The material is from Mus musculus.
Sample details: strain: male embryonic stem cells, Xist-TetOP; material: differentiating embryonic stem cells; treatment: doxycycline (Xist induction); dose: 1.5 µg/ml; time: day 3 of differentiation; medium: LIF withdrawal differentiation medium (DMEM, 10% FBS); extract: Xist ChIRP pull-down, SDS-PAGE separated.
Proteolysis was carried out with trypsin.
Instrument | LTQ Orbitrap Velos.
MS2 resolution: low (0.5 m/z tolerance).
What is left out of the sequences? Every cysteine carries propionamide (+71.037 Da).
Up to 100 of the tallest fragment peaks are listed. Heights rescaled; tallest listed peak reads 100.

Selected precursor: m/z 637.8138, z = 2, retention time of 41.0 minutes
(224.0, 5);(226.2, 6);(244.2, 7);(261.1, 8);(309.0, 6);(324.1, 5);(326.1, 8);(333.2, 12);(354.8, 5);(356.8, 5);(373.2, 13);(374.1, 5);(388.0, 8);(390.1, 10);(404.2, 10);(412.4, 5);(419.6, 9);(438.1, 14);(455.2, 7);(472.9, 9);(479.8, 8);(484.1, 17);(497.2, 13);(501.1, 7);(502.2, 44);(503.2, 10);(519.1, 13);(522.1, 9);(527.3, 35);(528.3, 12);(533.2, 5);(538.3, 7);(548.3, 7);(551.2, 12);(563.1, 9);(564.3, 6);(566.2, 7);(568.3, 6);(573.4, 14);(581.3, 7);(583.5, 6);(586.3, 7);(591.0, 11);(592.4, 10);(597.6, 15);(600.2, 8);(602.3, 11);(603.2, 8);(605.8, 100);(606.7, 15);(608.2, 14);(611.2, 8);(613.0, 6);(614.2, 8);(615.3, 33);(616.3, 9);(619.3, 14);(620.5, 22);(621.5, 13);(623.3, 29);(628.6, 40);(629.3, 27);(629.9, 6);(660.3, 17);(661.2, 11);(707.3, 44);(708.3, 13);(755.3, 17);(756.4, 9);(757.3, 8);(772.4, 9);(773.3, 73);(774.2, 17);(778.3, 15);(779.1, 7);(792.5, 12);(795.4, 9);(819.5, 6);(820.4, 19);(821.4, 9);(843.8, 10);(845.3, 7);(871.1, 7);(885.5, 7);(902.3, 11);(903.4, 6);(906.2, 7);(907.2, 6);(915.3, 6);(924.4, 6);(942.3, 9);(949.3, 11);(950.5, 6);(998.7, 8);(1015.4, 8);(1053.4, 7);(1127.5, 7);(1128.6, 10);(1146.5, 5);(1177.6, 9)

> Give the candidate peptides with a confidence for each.
PGGNEIGM(ox)VAWK (almost certain)

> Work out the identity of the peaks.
{"b4-17": 309.0, "b4": 326.1, "y2": 333.2, "y3": 404.2, "b5-17": 438.1, "b5": 455.2, "b6-17": 551.2, "b6": 568.3, "b7-17": 608.2, "precursor-18^2+": 628.6, "y6": 707.3, "y6 M+1": 708.3, "b8-17": 755.3, "b8-17 M+1": 756.4, "b8": 772.4, "y7": 820.4, "y7 M+1": 821.4, "b10-18": 924.4, "b10": 942.3, "b11": 1128.6, "y11": 1177.6}

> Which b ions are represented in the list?
b4, b5, b6, b8, b10 and b11.

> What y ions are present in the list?
y2, y3, y6, y7 and y11.

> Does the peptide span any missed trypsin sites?
There are none.

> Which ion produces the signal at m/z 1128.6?
For m/z 1128.6, the assignment is b11: the first 11 residues (PGGNEIGMVAW), charge 1+.